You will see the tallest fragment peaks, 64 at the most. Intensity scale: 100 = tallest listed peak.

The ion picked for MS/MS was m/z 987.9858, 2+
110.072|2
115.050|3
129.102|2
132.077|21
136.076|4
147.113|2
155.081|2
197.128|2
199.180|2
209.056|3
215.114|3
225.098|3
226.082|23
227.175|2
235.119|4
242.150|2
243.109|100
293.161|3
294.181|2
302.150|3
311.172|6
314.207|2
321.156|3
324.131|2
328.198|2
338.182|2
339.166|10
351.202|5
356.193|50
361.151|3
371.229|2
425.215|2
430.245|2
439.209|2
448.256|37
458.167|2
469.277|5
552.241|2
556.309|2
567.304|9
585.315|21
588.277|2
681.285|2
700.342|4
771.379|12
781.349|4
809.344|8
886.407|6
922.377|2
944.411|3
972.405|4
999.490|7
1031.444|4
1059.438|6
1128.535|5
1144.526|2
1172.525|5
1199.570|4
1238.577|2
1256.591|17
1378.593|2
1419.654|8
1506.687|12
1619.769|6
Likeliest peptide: NQILSYGAELDADHPGFK [99%]
Elemental formula: C88H131N23O29 | Monoisotopic mass: 1973.9483 Da | Mass error: +4.4 ppm | Intensity explained: 79% | Bonds covered: 16 of 17 | Source protein: Phenylalanine-4-hydroxylase (PAH, P00439)
Interpreted peaks: 243.109 = b2; 356.193 = b3; 448.256 = y4; 226.082 = b2-NH3; 585.315 = y5; 1256.591 = y12; 771.379 = y7; 1506.687 = y14; 339.166 = b3-NH3; 1419.654 = y13; 999.490 = y9; 886.407 = y8; 1619.769 = y15; 1128.535 = y10; 469.277 = b4; 351.202 = y3; 136.076 = Y immonium; 1199.570 = y11; 700.342 = y6; 235.119 = internal HP; 225.098 = b2-H2O; 302.150 = internal PGF; 215.114 = a2; 110.072 = H immonium; 1238.577 = y12-H2O; 294.181 = y2; 328.198 = a3; 338.182 = b3-H2O; 129.102 = y1-H2O; 147.113 = y1; 556.309 = b5; 314.207 = internal ILS; 439.209 = internal HPGF; 227.175 = internal IL; 324.131 = internal ADH; 155.081 = internal PG; 242.150 = internal QI; 199.180 = internal IL-CO; 430.245 = y4-H2O

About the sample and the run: The sample is from Homo sapiens. Conditions of this sample: clinical group: histologically normal; time: adult; material: kidney; extract: basic reversed-phase peptide fractionation; method: basic reversed-phase fractionation, LTQ Orbitrap Velos; fraction: 07. Fragmentation mode: HCD.